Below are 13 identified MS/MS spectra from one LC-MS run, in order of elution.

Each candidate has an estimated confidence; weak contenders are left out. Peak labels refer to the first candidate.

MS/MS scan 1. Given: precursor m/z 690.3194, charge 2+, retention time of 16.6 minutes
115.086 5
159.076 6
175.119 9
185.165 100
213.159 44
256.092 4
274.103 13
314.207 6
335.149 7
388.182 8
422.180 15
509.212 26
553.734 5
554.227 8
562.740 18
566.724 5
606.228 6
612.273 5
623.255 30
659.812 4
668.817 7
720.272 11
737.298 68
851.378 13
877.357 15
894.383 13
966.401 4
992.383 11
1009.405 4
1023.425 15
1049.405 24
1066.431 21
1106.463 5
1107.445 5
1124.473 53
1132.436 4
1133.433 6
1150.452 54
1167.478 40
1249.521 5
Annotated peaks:
ion	m/z
a2	185.165
y10-NH3	1150.452
b2	213.159
y10	1167.478
y5	623.255
y4	509.212
y9-NH3	1049.405
y9	1066.431
y7-NH3	877.357
y3	422.180
y7	894.383
TGD internal	274.103
y8-NH3	992.383
y6-H2O	720.272
y1	175.119
y2	335.149
y5-NH3	606.228
TG internal	159.076
b3	314.207
y11-NH3	1249.521
y8	1009.405
TGD-H2O internal	256.092
Peptide candidates:
* LVTGDRN(+0.98)NSSC(+57.02)R: good
* LVTGDR(+0.98)NNSSC(+57.02)R: speculative
The site of the modification is ambiguous.
Error: -1.2 ppm | Measured neutral mass: 1378.624 Da

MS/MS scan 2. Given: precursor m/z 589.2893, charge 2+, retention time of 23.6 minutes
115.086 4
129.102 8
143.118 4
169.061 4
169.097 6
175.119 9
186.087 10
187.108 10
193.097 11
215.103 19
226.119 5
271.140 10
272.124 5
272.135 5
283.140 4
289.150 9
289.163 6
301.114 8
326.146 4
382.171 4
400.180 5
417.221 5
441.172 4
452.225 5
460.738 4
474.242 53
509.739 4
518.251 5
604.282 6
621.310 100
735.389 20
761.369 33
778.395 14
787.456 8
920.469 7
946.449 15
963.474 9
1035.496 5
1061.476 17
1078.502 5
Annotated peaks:
ion	m/z
y5	621.310
y4	474.242
b2	215.103
y9-NH3	1061.476
y8-NH3	946.449
y6	778.395
GQ internal	186.087
a2	187.108
y1	175.119
y8	963.474
DGQ internal	301.114
y2	289.163
y5-NH3	604.282
b4	400.180
y3	417.221
b3	272.124
y9	1078.502
y2-NH3	272.135
b4-H2O	382.171
Peptide candidates:
* VDGQR(+0.98)FGQNR: good
* VDGQ(+0.98)RFGQNR: speculative
The site of the modification is ambiguous.
Error: +0.4 ppm | Measured neutral mass: 1176.564 Da

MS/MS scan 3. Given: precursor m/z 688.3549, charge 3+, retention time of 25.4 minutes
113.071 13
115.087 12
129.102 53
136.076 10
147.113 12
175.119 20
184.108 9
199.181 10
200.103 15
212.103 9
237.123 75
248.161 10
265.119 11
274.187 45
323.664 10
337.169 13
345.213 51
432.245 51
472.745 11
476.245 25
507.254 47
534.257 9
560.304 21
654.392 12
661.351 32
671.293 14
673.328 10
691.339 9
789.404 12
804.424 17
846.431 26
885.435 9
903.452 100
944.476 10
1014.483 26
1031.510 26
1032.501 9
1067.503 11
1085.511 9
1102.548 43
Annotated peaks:
ion	m/z
y9	903.452
a2	237.123
y1-H2O	129.102
y4	432.245
y3	345.213
b4	507.254
y11	1102.548
y6	661.351
y10	1031.510
y10-NH3	1014.483
y8	846.431
y5	560.304
b7	804.424
AQ internal	200.103
b6-H2O^2+	337.169
y7	789.404
y1	147.113
b2	265.119
b8-NH3^2+	472.745
y2	248.161
b8-NH3	944.476
imm. Y	136.076
b6-H2O	673.328
b6	691.339
NP-CO internal	184.108
y9-H2O	885.435
y11-NH3	1085.511
NP internal	212.103
Peptide candidates:
* TYKNPSLR(+0.98)AQGGQTQSPTK: firm
Error: -0.7 ppm | Measured neutral mass: 2062.043 Da

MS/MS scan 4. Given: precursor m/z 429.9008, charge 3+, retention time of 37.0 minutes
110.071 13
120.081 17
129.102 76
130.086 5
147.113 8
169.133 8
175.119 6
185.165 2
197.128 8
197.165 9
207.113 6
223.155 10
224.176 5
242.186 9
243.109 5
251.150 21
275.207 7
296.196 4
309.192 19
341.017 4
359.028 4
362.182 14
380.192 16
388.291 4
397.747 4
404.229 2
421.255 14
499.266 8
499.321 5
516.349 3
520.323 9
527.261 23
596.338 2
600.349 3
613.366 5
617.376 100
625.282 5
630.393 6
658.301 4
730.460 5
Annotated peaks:
ion	m/z
y1-H2O	129.102
b4	527.261
b2	251.150
imm. F	120.081
b3	380.192
b3-H2O	362.182
imm. H	110.071
a2	223.155
y1	147.113
a4	499.266
y2	275.207
y5	630.393
y4-NH3	499.321
y5-NH3	613.366
y1-NH3	130.086
y3	388.291
b5	658.301
y4	516.349
Peptide candidates:
* HLEFMNQLKK: firm
Error: +0.0 ppm | Measured neutral mass: 1286.681 Da

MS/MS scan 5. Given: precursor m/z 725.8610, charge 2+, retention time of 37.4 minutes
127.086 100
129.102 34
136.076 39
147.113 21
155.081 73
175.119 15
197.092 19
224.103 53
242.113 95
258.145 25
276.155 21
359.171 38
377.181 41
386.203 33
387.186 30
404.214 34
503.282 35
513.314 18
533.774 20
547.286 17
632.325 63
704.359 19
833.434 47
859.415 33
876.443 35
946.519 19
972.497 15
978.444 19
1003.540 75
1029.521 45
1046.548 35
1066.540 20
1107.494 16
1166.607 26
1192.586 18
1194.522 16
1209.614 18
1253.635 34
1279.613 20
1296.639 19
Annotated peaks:
ion	m/z
a2	127.086
b3	242.113
b2	155.081
y5	632.325
b3-H2O	224.103
y9-NH3	1029.521
imm. Y	136.076
y4	503.282
y9	1046.548
y7	876.443
y3	404.214
y1-H2O	129.102
y3-H2O	386.203
y7-NH3	859.415
y3-NH3	387.186
y2-H2O	258.145
y2	276.155
y1	147.113
y11-NH3	1279.613
y11	1296.639
y10-NH3	1192.586
y10	1209.614
y8-NH3	972.497
Peptide candidates:
* GPSYGLSR(+0.98)EVQEK: firm
Error: -1.7 ppm | Measured neutral mass: 1449.707 Da

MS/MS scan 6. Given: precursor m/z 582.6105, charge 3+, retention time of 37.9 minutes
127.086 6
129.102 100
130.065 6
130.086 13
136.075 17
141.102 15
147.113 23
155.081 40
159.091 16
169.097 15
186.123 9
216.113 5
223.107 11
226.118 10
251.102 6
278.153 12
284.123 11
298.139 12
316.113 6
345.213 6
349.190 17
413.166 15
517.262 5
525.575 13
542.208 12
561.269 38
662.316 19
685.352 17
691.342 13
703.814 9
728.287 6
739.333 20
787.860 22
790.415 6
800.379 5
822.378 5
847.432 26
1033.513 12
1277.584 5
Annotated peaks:
ion	m/z
y1-H2O	129.102
y5	561.269
y8	847.432
y1	147.113
y14^2+	787.860
y13^2+	739.333
y6	662.316
y3	349.190
imm. W	159.091
PA internal	169.097
PA-CO internal	141.102
PAED internal	413.166
y1-NH3	130.086
y14^3+	525.575
PAEDE internal	542.208
y9	1033.513
y2	278.153
PAE internal	298.139
b5-NH3^2+	284.123
b4-H2O^2+	226.118
GK internal	186.123
y12^2+	703.814
PAEDEW internal	728.287
AED internal	316.113
y7	790.415
y11	1277.584
y9^2+	517.262
Peptide candidates:
* (+43.01)-KPAEDEWGKTPDAMK: firm
Error: +0.4 ppm | Measured neutral mass: 1744.810 Da

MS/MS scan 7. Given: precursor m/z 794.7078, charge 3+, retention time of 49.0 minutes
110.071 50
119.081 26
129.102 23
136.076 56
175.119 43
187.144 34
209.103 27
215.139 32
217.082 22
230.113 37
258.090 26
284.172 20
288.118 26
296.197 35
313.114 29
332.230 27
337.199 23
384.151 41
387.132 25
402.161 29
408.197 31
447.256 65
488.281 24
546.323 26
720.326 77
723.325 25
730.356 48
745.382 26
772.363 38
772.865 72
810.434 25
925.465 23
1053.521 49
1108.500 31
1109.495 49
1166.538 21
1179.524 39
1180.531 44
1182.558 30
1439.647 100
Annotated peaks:
ion	m/z
y13	1439.647
y13^2+	720.326
y4	447.256
imm. Y	136.076
b22-H2O^2+	1109.495
y10	1053.521
b5-H2O	384.151
TL-CO internal	187.144
TL internal	215.139
y11	1182.558
b5	402.161
b4-H2O	313.114
y3	332.230
y5	546.323
PC(+57.02) internal	258.090
SEA internal	288.118
EPC(+57.02) internal	387.132
y7	810.434
y1-H2O	129.102
y8	925.465
SE internal	217.082
Peptide candidates:
* GGSEAVVTLEPC(+57.02)EGADTYVN(+0.98)GKK: good
Error: -1.7 ppm | Measured neutral mass: 2381.102 Da

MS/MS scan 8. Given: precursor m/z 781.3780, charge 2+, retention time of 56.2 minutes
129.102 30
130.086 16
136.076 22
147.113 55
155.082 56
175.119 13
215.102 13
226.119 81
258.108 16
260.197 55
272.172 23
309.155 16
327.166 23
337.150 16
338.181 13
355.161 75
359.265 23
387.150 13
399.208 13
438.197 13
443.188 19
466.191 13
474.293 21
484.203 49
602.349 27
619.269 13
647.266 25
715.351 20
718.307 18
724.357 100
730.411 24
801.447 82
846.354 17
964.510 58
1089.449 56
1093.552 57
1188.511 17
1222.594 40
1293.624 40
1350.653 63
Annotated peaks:
ion	m/z
y13^2+	724.357
y7	801.447
PGA internal	226.119
PGAE internal	355.161
y12	1350.653
y8	964.510
y9	1093.552
PG internal	155.082
y2	260.197
y1	147.113
PGAEE internal	484.203
y11	1293.624
y10	1222.594
y1-H2O	129.102
y5	602.349
PGAEEY internal	647.266
y6	730.411
y3	359.265
imm. Y	136.076
y4	474.293
y13-H2O^2+	715.351
AQQD internal	443.188
y1-NH3	130.086
GAE internal	258.108
GAEE internal	387.150
DV internal	215.102
Peptide candidates:
* (+43.01)-APGAEEYAQQDVLK: firm
Error: -0.4 ppm | Measured neutral mass: 1560.741 Da

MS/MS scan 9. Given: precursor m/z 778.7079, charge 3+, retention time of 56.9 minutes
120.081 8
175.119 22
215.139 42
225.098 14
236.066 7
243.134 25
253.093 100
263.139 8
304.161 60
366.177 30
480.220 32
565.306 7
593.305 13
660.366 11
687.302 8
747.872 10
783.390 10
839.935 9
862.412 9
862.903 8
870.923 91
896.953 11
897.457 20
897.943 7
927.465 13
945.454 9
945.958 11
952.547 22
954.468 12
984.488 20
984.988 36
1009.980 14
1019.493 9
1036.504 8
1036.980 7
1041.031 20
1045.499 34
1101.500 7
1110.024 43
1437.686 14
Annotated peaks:
ion	m/z
b2	253.093
y16^2+	870.923
y2	304.161
y18^2+ isotope	984.988
b4	480.220
b3	366.177
y1	175.119
y19^2+	1041.031
y18^2+	984.488
a2	225.098
b5	593.305
y17^2+	927.465
y16-NH3^2+	862.412
imm. F	120.081
y6	687.302
a5	565.306
Peptide candidates:
* DHINLPGFSGQNPLRGPNDER selected as M+1: good
Measured neutral mass: 2333.102 Da (M+1 peak)

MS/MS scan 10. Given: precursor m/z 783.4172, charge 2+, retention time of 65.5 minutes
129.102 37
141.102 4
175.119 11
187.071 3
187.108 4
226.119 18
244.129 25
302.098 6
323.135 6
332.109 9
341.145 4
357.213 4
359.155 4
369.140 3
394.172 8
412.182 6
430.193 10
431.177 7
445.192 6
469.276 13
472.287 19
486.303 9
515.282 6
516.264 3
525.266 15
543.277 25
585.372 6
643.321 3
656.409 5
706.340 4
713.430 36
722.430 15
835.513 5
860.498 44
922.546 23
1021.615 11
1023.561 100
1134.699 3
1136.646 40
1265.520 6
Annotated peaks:
ion	m/z
y9	1023.561
y8	860.498
y10	1136.646
y7	713.430
b5	543.277
DK internal	244.129
b5-H2O	525.266
y4-NH3	469.276
y1	175.119
b4	430.193
y4	486.303
b4-H2O	412.182
b3	302.098
a5	515.282
y6	656.409
b6	706.340
DDK internal	359.155
DKI internal	357.213
b2	187.071
Peptide candidates:
* ADDKIYFGGLPTLR: firm
Error: -3.3 ppm | Measured neutral mass: 1564.820 Da

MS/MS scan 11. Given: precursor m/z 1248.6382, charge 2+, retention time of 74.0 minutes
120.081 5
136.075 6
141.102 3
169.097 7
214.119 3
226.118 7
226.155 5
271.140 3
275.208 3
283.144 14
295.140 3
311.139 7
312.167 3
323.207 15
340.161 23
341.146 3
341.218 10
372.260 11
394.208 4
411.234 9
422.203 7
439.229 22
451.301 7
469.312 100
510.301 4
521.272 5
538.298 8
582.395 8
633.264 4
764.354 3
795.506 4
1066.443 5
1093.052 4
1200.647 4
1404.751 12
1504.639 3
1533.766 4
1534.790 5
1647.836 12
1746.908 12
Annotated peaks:
ion	m/z
y4	469.312
PAGN internal	340.161
PAGNV internal	439.229
PPK internal	323.207
a2	283.144
y14	1647.836
y15	1746.908
y12	1404.751
y3	372.260
y5	582.395
PAGNVV internal	538.298
PAG internal	226.118
b2	311.139
PA internal	169.097
y4-H2O	451.301
imm. Y	136.075
imm. F	120.081
PK internal	226.155
y20^2+	1093.052
y10	1200.647
b6-NH3	633.264
y7	795.506
GNV internal	271.140
PA-CO internal	141.102
y2	275.208
NV internal	214.119
Peptide candidates:
* YFPAGNVVNEGFFEENVLPPKK selected as M+1: good
Measured neutral mass: 2495.262 Da (M+1 peak)

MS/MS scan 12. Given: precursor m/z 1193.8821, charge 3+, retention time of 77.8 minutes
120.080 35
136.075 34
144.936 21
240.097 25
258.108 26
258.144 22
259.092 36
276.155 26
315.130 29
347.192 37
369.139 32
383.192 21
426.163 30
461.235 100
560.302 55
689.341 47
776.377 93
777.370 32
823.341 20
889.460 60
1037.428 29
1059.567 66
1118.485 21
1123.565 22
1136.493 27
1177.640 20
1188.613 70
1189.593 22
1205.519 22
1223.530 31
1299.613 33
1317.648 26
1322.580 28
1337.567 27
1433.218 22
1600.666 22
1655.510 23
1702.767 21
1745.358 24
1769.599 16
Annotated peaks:
ion	m/z
y4	461.235
y7	776.377
y11	1188.613
y10	1059.567
y8	889.460
y5	560.302
y6	689.341
y3	347.192
EE internal	259.092
imm. F	120.080
imm. Y	136.075
b11	1223.530
YDF internal	426.163
b9	1037.428
QEG internal	315.130
EQ internal	258.108
y2	276.155
EQ-H2O internal	240.097
y2-H2O	258.144
b11-H2O	1205.519
b10-H2O	1118.485
b7	823.341
Peptide candidates:
* YTEEGKDVDVSVYDFEEEQQEGLLSEVNAEK selected as M+1: good
Measured neutral mass: 3578.624 Da (M+1 peak)

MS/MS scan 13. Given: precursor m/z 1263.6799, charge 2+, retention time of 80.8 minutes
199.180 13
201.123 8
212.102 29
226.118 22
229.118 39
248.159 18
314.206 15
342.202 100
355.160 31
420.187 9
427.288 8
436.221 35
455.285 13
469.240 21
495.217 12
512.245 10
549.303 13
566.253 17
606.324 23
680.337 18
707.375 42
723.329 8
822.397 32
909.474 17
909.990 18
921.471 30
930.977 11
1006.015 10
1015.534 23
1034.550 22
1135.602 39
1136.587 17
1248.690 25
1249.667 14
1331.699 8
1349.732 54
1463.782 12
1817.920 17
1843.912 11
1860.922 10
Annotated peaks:
ion	m/z
b3	342.202
y13	1349.732
y7	707.375
b2	229.118
y11	1135.602
y4	436.221
y8	822.397
PQE internal	355.160
y9	921.471
PN internal	212.102
y12	1248.690
y6	606.324
PQ internal	226.118
y10	1034.550
y2	248.159
PNPQE internal	566.253
a3	314.206
b4	455.285
y5	549.303
y17^2+	930.977
PQER(+0.98) internal	512.245
a4	427.288
a2	201.123
Peptide candidates:
* IDIIPNPQER(+0.98)TLTLVDTGIGMTK: good
Error: +1.6 ppm | Measured neutral mass: 2525.345 Da

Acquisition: The sample was sourced from Homo sapiens. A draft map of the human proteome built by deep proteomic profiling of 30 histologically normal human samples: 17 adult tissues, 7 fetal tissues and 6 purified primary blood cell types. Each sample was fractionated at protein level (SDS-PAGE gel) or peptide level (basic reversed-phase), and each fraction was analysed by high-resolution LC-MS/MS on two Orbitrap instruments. Experimental condition: clinical group: histologically normal; time: adult; material: spinal cord; extract: basic reversed-phase peptide fractionation; method: basic reversed-phase fractionation, LTQ Orbitrap Elite; fraction: 20. Enzyme: trypsin. Tandem mass spectra were obtained by HCD.